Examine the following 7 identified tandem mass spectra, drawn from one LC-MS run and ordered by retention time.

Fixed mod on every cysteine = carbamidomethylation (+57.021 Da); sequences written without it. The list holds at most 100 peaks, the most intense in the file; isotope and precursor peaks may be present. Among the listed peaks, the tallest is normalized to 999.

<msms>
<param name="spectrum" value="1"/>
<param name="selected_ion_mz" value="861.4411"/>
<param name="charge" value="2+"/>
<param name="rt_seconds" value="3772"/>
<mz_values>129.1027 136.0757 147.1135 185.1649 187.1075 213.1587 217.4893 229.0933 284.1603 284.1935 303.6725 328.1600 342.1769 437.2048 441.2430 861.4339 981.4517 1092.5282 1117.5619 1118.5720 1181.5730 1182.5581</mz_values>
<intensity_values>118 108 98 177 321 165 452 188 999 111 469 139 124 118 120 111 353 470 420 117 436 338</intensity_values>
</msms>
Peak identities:
mz,ion
147.1135,y1
981.4517,y9
1181.5730,y11
213.1587,b2
441.2430,b4
129.1027,y1-H2O
1117.5619,y11-CH4SO
185.1649,a2
284.1935,internal-GII
328.1600,internal-NNV
342.1769,internal-LNN
1118.5720,y11-CH4SO isotope
Best candidate: VLNNVSISSDDM[Oxidation]GIIK as its M+1 isotope
How sure: 0.90
Competing matches: n/a
Chemical formula: C72H125N19O27S | Share of listed intensity explained: 40%

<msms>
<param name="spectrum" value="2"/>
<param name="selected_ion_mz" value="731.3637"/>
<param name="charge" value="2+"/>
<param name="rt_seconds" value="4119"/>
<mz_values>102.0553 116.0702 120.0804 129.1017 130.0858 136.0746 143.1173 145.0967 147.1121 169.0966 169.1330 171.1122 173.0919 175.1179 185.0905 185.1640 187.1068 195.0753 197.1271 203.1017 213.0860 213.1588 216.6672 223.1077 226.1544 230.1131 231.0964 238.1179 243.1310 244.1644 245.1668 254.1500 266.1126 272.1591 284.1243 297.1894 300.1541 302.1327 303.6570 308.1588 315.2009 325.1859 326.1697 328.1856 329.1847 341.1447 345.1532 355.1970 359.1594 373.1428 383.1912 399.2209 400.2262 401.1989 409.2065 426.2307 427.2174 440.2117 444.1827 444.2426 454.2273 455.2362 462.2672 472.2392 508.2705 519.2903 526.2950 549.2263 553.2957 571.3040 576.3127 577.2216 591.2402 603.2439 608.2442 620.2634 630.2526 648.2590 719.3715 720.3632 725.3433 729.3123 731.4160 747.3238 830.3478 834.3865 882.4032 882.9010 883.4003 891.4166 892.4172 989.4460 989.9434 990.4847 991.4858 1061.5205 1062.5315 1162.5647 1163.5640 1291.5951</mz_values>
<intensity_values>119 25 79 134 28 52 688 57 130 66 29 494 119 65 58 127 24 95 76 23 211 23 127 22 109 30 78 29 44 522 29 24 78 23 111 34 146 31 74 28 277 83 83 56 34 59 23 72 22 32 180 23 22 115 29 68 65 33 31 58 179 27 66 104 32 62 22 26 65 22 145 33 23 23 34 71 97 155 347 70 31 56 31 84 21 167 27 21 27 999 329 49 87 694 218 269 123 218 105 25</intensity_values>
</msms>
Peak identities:
mz,ion
147.1121,y1
244.1644,y2
315.2009,y3
462.2672,y4
519.2903,y5
576.3127,y6
719.3715,y7
834.3865,y8
891.4166,y9
990.4847,y10
1061.5205,y11
1162.5647,y12
171.1122,b2
300.1541,b3
401.1989,b4
472.2392,b5
571.3040,b6
129.1017,y1-H2O
130.0858,y1-NH3
226.1544,y2-H2O
297.1894,y3-H2O
383.1912,b4-H2O
454.2273,b5-H2O
553.2957,b6-H2O
725.3433,b8-H2O
143.1173,a2
272.1591,a3
444.2426,a5
145.0967,internal-TA-CO
169.0966,internal-AP
173.0919,internal-TA
203.1017,internal-ET-CO
213.0860,internal-ET-H2O
231.0964,internal-ET
243.1310,internal-LE
284.1243,internal-ETA-H2O
302.1327,internal-ETA
102.0553,Imm-E
120.0804,Imm-F
245.1668,y2 isotope
892.4172,y9 isotope
991.4858,y10 isotope
1062.5315,y11 isotope
1163.5640,y12 isotope
Best candidate: GLETAVGDE[Methyl]GGFAPK
How sure: 0.90
Competing matches: n/a
Chemical formula: C64H100N16O23 | Share of listed intensity explained: 74%

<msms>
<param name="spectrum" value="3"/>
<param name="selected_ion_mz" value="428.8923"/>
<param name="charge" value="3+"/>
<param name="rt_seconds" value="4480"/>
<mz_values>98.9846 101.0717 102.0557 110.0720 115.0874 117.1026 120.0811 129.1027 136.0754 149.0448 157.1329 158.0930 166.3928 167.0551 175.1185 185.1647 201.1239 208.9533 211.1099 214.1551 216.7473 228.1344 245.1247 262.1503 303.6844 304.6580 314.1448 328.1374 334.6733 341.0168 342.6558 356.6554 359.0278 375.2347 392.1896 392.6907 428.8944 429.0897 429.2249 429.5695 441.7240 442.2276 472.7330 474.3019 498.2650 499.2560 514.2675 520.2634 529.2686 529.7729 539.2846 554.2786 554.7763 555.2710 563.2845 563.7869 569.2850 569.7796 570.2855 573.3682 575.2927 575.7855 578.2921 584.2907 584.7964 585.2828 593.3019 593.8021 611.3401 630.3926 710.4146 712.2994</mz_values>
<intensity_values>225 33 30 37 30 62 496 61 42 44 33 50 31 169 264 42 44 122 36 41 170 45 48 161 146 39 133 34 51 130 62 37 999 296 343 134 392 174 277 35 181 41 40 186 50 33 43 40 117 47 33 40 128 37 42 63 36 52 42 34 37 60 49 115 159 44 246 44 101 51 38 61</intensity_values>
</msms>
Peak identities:
mz,ion
175.1185,y1
262.1503,y2
375.2347,y3
474.3019,y4
573.3682,y5
630.3926,y6
472.7330,y8++
529.2686,y9++
593.3019,y10++
228.1344,b2
712.2994,b6
158.0930,y1-NH3
245.1247,y2-NH3
520.2634,y9-H2O++
584.2907,y10-H2O++
211.1099,b2-NH3
428.8944,parent+++
101.0717,Imm-Q
120.0811,Imm-F
429.2249,parent+++ isotope
529.7729,y9++ isotope
584.7964,y10-H2O++ isotope
593.8021,y10++ isotope
Best candidate: VQIFEGVVISR with a calcium ion in place of two protons (+37.947 Da); the site is not settled
How sure: 0.90
Competing matches: n/a

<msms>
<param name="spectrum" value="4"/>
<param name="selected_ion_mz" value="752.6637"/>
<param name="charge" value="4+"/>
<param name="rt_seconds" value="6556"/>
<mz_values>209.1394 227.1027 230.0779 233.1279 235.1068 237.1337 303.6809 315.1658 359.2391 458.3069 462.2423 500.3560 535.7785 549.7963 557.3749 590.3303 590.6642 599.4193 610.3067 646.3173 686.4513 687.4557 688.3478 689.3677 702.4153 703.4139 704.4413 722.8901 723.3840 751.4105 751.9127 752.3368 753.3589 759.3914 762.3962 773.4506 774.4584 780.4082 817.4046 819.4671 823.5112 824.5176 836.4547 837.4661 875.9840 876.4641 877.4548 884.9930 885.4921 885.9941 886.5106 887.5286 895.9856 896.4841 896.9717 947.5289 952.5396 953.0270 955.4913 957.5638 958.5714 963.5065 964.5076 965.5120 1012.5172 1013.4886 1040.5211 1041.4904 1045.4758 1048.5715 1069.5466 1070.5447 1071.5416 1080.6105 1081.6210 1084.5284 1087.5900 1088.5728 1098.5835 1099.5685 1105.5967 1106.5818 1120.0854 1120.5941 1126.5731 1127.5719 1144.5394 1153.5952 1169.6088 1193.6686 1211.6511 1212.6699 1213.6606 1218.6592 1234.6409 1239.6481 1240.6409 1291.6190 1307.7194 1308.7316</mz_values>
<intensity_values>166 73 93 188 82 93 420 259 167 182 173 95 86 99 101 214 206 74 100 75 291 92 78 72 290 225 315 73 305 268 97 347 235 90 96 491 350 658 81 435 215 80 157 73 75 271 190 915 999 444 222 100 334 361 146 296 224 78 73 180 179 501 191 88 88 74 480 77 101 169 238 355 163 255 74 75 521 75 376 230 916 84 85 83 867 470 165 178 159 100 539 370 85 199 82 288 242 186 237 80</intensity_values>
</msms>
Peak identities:
mz,ion
500.3560,y4
599.4193,y5
686.4513,y6
823.5112,y7
952.5396,y8
1080.6105,y9
1307.7194,y11
722.8901,y12++
836.4547,y15++
884.9930,y16++
590.3303,y16+++
315.1658,b3
963.5065,b9
1126.5731,b10
1239.6481,b11
875.9840,y16-H2O++
876.4641,y16-NH3++
955.4913,b18-H2O++
1084.5284,b20-NH3++
1211.6511,a11
462.2423,internal-PGIGH
590.6642,y16+++ isotope
687.4557,y6 isotope
824.5176,y7 isotope
885.4921,y16++ isotope
885.9941,y16++ 2nd isotope
964.5076,b9 isotope
965.5120,b9 2nd isotope
1081.6210,y9 isotope
1127.5719,b10 isotope
1240.6409,b11 isotope
1308.7316,y11 isotope
Best candidate: LSNLIEVTAYIPGIGHNLQEHSVVLIR + a sodium ion in place of a proton (+21.982 Da) (site open)
How sure: 0.90
Competing matches: n/a

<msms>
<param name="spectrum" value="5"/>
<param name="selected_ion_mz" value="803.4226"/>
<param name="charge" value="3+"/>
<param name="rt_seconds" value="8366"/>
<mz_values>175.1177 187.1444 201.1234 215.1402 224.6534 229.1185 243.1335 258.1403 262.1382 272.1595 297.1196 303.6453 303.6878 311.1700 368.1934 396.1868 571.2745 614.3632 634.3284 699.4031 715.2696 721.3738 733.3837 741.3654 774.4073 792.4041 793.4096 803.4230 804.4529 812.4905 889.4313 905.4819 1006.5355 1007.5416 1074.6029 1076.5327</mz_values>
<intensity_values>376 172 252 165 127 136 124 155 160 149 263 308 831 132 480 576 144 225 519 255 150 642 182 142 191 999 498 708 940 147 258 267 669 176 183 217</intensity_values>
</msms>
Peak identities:
mz,ion
262.1382,y2
721.3738,y7
792.4041,y8
905.4819,y9
1006.5355,y10
272.1595,b3
733.3837,b7
1076.5327,b10
803.4230,parent+++
201.1234,internal-VT
229.1185,internal-ID
793.4096,y8 isotope
1007.5416,y10 isotope
Best candidate: TGIYAQVIDDVAGVTLASASTLDK
How sure: 0.90
Competing matches: n/a
Chemical formula: C105H174N26O38 | Share of listed intensity explained: 42%

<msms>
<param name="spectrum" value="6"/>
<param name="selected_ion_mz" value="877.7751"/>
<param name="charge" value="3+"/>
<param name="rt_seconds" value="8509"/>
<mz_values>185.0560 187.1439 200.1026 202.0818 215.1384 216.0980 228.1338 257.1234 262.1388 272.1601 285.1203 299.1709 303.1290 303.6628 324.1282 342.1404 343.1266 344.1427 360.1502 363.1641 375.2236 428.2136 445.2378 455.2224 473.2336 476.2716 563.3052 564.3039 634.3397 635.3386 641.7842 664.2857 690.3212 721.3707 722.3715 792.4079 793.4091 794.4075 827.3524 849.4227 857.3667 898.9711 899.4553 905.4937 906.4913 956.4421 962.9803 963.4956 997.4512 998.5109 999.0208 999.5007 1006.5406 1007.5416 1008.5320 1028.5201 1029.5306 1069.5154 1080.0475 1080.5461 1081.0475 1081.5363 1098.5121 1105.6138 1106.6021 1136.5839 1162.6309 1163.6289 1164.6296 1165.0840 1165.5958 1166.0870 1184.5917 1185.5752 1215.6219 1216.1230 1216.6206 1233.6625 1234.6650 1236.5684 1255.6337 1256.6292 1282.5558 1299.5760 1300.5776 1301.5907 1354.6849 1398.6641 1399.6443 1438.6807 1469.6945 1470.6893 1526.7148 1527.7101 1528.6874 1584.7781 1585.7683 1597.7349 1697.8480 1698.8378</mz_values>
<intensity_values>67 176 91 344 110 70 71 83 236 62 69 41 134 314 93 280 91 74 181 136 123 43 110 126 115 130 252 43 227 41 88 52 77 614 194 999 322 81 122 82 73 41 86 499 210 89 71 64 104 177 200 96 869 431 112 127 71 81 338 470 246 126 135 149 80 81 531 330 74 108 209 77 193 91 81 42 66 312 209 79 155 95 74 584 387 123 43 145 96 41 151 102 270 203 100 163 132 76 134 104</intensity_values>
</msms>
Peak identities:
mz,ion
262.1388,y2
375.2236,y3
476.2716,y4
563.3052,y5
634.3397,y6
721.3707,y7
792.4079,y8
905.4937,y9
1006.5406,y10
1105.6138,y11
1162.6309,y12
1233.6625,y13
1584.7781,y16
1697.8480,y17
849.4227,y17++
898.9711,y18++
962.9803,y19++
998.5109,y20++
1080.0475,y21++
1136.5839,y22++
1165.0840,y23++
1215.6219,y24++
202.0818,b2
303.1290,b3
360.1502,b4
473.2336,b5
1299.5760,b12
1398.6641,b13
1469.6945,b14
1526.7148,b15
185.0560,b2-NH3
285.1203,b3-H2O
342.1404,b4-H2O
343.1266,b4-NH3
455.2224,b5-H2O
1282.5558,b12-NH3
445.2378,a5
187.1439,internal-TL-CO
200.1026,internal-AQ
215.1384,internal-TL
216.0980,internal-NT
228.1338,internal-QV
272.1601,internal-TGI
299.1709,internal-AQV
363.1641,internal-YAQ
564.3039,y5 isotope
635.3386,y6 isotope
722.3715,y7 isotope
793.4091,y8 isotope
794.4075,y8 2nd isotope
906.4913,y9 isotope
999.0208,y20++ isotope
1007.5416,y10 isotope
1080.5461,y21++ isotope
1081.0475,y21++ 2nd isotope
1163.6289,y12 isotope
1164.6296,y12 2nd isotope
1165.5958,y23++ isotope
1216.1230,y24++ isotope
1216.6206,y24++ 2nd isotope
1234.6650,y13 isotope
1300.5776,b12 isotope
1301.5907,b12 2nd isotope
1470.6893,b14 isotope
1527.7101,b15 isotope
1585.7683,y16 isotope
1698.8378,y17 isotope
Best candidate: SNTGIYAQVIDDVAGVTLASASTLDK with a sodium ion in place of a proton (+21.982 Da); the site is not settled
How sure: 0.90
Competing matches: n/a

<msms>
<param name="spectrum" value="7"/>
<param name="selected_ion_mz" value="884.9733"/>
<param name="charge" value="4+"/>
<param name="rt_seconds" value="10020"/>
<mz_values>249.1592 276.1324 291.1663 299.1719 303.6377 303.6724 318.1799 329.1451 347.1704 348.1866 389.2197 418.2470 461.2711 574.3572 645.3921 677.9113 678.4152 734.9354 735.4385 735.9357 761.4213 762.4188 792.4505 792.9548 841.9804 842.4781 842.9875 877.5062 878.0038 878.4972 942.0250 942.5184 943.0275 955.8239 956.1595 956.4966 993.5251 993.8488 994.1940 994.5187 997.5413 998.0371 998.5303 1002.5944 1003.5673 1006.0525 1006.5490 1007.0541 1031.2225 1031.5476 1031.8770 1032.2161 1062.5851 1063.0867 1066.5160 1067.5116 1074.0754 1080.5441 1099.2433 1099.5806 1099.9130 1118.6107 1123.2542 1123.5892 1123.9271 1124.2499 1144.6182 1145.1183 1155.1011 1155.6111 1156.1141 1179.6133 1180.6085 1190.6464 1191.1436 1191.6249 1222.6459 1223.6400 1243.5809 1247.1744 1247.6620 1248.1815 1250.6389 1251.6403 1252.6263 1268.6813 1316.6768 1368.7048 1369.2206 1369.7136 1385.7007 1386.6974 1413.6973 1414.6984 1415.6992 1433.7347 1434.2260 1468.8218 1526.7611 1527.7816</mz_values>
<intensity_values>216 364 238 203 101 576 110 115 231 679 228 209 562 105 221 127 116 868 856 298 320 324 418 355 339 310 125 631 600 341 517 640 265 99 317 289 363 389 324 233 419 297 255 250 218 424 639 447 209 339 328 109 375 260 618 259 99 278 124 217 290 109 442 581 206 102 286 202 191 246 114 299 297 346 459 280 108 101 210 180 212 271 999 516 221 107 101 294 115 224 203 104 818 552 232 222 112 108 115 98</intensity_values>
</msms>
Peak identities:
mz,ion
291.1663,y3
348.1866,y4
461.2711,y5
574.3572,y6
645.3921,y7
1002.5944,y10
677.9113,y13++
734.9354,y14++
792.4505,y15++
841.9804,y16++
877.5062,y17++
942.0250,y18++
1006.0525,y19++
1062.5851,y20++
1368.7048,y25++
955.8239,y26+++
993.5251,y27+++
1031.2225,y28+++
1099.2433,y30+++
299.1719,b4
1066.5160,b10
1179.6133,b11
1250.6389,b12
1413.6973,b13
1526.7611,b14
1316.6768,b24++
997.5413,y19-NH3++
1222.6459,a12
1385.7007,a13
276.1324,internal-AGF
318.1799,internal-GFL
329.1451,internal-QEA
389.2197,internal-AGFL
678.4152,y13++ isotope
735.4385,y14++ isotope
735.9357,y14++ 2nd isotope
792.9548,y15++ isotope
842.4781,y16++ isotope
842.9875,y16++ 2nd isotope
878.0038,y17++ isotope
942.5184,y18++ isotope
943.0275,y18++ 2nd isotope
956.1595,y26+++ isotope
956.4966,y26+++ 2nd isotope
998.0371,y19-NH3++ isotope
998.5303,y19-NH3++ 2nd isotope
1006.5490,y19++ isotope
1007.0541,y19++ 2nd isotope
1063.0867,y20++ isotope
1067.5116,b10 isotope
1099.5806,y30+++ isotope
1099.9130,y30+++ 2nd isotope
1180.6085,b11 isotope
1223.6400,a12 isotope
1251.6403,b12 isotope
1386.6974,a13 isotope
1414.6984,b13 isotope
1415.6992,b13 2nd isotope
Best candidate: AVAGFLLENEIAYIQEAVDNPVRPFIAILGGSK plus a sodium ion in place of a proton (+21.982 Da), site not determined
How sure: 0.90
Competing matches: n/a

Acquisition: In terms of species, the sample is from Streptococcus mutans serotype C. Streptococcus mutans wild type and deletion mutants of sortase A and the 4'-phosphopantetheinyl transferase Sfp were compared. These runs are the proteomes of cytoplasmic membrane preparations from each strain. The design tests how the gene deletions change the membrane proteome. Bligh and Dyer protein extraction, trypsin/Lys-C digestion, nanoLC on C18 with a 260 min gradient, Q Exactive HF Orbitrap, label-free, data-dependent acquisition. Experimental condition: material: cytoplasmic membrane; medium: Terleckyj defined medium; genotype: wild type. The peptides result from digestion with trypsin. Instrument of acquisition: Q Exactive HF.